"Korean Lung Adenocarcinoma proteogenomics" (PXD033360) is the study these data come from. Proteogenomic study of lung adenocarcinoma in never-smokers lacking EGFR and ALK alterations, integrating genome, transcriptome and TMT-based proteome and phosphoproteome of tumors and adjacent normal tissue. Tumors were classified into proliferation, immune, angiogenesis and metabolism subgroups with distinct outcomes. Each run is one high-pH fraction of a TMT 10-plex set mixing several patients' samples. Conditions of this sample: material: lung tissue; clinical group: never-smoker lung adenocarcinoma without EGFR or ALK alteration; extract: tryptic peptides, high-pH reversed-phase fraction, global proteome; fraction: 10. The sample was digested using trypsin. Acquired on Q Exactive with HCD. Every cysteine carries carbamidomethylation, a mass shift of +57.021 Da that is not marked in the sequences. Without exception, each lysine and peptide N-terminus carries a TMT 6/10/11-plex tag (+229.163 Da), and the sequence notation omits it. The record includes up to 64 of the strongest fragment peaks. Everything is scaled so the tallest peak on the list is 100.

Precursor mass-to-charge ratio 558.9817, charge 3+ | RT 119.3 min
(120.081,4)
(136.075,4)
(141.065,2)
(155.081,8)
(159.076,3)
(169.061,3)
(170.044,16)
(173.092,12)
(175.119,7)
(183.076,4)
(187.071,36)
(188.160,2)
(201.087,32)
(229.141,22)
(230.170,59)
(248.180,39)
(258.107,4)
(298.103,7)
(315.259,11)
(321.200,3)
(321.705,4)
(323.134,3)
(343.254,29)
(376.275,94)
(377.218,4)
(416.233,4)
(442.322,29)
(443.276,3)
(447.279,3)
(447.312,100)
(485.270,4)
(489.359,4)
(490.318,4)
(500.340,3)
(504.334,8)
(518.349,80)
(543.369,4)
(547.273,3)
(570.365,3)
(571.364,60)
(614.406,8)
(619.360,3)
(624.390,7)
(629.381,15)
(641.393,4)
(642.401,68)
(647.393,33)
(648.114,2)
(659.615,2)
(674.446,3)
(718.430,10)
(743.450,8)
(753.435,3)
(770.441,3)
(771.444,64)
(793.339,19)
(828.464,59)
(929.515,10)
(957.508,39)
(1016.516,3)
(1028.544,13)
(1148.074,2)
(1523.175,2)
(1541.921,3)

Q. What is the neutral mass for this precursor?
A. The m/z less the proton mass (1.00728), all multiplied by 3, is 1673.923 Da.

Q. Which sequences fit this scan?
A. IVQ(deam)AEGEAEAAK [99%]

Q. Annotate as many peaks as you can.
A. 159.076 int(EG-28), 169.061 int(EG-18), 173.092 int(Q(deam)A-28), 187.071 int(EG), 201.087 int(Q(deam)A), 230.170 tag ion, 258.107 int(AEG), 315.259 a1, 343.254 b1, 376.275 y1, 442.322 b2, 447.312 y2, 500.340 y3-18, 518.349 y3, 543.369 a3, 571.364 b3, 614.406 a4, 624.390 b4-18, 629.381 y4-18, 642.401 b4, 647.393 y4, 718.430 y5, 743.450 a5, 753.435 b5-18, 771.444 b5, 828.464 b6, 929.515 a7, 957.508 b7, 1016.516 y8-17, 1028.544 b8